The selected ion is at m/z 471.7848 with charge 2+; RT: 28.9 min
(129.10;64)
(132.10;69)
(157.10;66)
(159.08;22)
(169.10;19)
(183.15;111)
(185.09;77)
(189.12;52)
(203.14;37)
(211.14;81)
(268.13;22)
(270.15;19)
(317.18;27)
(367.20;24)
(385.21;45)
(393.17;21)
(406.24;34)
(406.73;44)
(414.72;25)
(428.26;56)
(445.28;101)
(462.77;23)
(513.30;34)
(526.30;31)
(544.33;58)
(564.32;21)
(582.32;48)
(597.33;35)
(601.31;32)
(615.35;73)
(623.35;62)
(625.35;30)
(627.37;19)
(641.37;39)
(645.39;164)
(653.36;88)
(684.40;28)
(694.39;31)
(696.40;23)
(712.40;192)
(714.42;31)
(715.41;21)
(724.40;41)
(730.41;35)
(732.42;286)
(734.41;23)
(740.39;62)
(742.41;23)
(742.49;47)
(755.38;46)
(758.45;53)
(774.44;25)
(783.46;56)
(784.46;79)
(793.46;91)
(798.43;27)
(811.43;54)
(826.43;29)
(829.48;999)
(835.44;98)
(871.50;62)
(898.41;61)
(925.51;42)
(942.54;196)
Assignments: 132.10 -> y1, 203.14 -> y2, 317.18 -> y3, 445.28 -> y4, 732.42 -> y7, 829.48 -> y8, 211.14 -> b2, 406.24 -> b8^2, 615.35 -> y6-H2O, 714.42 -> y7-H2O, 406.73 -> y8-NH3^2, 793.46 -> b8-H2O, 183.15 -> a2, 385.21 -> internal-PVTS, 513.30 -> internal-PVTSK
Candidate sequences:
#1 IPVTSKNAI, probability 85%
#2 LPSTVKQAV, probability 5%
Different peptides fit this precursor.
Mods: none
Formula: C42H75N11O13
Precursor error: +0.5 ppm
Share of listed intensity explained: 46%
Order not shown by the fragments: V3-S5

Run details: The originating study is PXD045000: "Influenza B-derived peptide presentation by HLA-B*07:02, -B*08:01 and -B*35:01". This sample is of Homo sapiens origin. Experimental condition: strain: C1R.B*07:02; material: B-lymphoblastoid cells; genotype: transfected with HLA-B*07:02; treatment: uninfected; extract: HLA class I peptides immunopurified with W6/32 antibody; fraction: pool 9. No digest: the peptides were measured without adding a protease. For these measurements the instrument was Q Exactive.